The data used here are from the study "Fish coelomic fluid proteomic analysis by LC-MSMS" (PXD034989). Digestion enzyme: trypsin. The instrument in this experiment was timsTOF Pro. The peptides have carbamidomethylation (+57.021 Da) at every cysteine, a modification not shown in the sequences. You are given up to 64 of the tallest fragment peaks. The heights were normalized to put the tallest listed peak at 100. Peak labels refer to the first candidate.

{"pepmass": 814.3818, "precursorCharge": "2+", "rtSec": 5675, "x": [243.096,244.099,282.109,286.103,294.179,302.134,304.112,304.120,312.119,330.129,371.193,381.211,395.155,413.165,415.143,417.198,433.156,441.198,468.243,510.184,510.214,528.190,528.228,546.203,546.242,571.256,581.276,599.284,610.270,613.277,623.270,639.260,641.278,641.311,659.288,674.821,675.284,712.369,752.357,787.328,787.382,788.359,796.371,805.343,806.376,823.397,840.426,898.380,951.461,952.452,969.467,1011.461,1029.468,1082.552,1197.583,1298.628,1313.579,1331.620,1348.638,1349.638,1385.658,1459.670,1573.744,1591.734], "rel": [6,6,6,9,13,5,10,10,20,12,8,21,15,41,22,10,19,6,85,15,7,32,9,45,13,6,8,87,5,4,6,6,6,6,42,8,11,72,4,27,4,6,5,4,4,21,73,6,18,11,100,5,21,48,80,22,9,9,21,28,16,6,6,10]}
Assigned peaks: 294.179 [y2 +FK] | 381.211 [y3 +S] | 468.243 [y4 +S] | 599.284 [y5 +M] | 712.369 [y6 +L] | 840.426 [y7 +Q] | 969.467 [y8 +E] | 1082.552 [y9 +L] | 1197.583 [y10 +D] | 1298.628 [y11 +T] | 1385.658 [y12 +S] | 243.096 [b2 +(ac)-AE] | 330.129 [b3 +S] | 546.203 [b5 +TD] | 659.288 [b6 +L] | 1029.468 [b9 +EQL] | 581.276 [y5-H2O] | 823.397 [y7-NH3] | 951.461 [y8-H2O] | 952.452 [y8-NH3] | 312.119 [b3-H2O] | 413.165 [b4-H2O] | 528.190 [b5-H2O] | 641.278 [b6-H2O] | 898.380 [b8-H2O] | 1011.461 [b9-H2O] | 302.134 [a3] | 286.103 [internal STD-H2O] | 304.112 [internal STD] | 371.193 [internal LEQ] | 417.198 [internal STDL] | 433.156 [internal ESTD]
ID: (ac)-AESTDLEQLMSSFK [0.99]
Mods: acetylation on the N-terminus
Calculated mass: 1626.7447 Da
Mass error: +2.7 ppm
Backbone bonds with an ion: 11 of 13
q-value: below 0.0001
Precursor neutral mass: 1626.749 Da